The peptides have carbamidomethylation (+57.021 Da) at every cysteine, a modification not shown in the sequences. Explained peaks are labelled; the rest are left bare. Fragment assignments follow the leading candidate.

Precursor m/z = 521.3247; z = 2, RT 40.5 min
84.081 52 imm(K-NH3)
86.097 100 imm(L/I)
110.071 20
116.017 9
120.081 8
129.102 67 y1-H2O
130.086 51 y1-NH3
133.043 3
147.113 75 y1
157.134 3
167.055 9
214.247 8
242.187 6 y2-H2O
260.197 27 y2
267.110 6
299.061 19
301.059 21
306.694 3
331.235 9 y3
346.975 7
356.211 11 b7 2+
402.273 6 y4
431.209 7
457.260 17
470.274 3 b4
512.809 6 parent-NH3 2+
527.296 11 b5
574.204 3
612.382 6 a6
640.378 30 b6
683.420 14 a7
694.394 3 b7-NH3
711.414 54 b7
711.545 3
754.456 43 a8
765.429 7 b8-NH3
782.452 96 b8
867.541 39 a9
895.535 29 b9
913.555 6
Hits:
1. RLAEGLAALK 99%
Modified residues: none
Monoisotopic mass: 1040.6342 Da
Intensity explained: 83%
Backbone bonds with an ion: 6 of 9
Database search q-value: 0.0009
Observed mass: 1040.635 Da
Residues whose order the peaks leave open: R1-E4

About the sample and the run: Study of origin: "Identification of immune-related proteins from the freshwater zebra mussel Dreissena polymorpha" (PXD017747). This sample is of Dreissena polymorpha origin. Proteolytic enzyme: trypsin. The measurements were made on Q Exactive HF.